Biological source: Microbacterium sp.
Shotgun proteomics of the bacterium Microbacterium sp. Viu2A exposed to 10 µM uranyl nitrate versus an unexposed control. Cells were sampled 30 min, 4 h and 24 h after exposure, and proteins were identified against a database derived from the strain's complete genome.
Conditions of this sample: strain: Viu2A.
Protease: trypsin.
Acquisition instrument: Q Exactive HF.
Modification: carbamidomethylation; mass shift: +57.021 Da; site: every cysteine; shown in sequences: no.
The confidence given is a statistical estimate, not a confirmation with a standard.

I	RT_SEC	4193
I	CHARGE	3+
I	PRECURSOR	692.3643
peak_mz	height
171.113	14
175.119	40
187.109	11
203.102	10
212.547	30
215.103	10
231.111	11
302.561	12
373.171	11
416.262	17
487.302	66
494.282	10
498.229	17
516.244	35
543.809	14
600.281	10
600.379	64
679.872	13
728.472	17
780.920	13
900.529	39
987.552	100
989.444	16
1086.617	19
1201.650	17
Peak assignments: {"y1+": 175.119, "int(VS)": 187.109, "int(TT)": 203.102, "int(VD)": 215.103, "a2+": 231.111, "int(TGVD)": 373.171, "y3+": 416.262, "y4+": 487.302, "y9++": 494.282, "b4-H2O+": 498.229, "b4+": 516.244, "y10++": 543.809, "y5+": 600.379, "y6+": 728.472, "y8+": 900.529, "y9+": 987.552, "b9+": 989.444, "y10+": 1086.617, "y11+": 1201.650}
Proposed peptide: (-17.03)-QFKETTGVDVSGDKIALQR
Probability: 0.99
PTMs: cyclisation to pyroglutamate on the N-terminus
Precursor error: +0.8 ppm
Bonds covered: 10 of 18
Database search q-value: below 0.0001
Residues the ladder does not order: Q1-E4, T5-V8, G12-D13, L17-Q18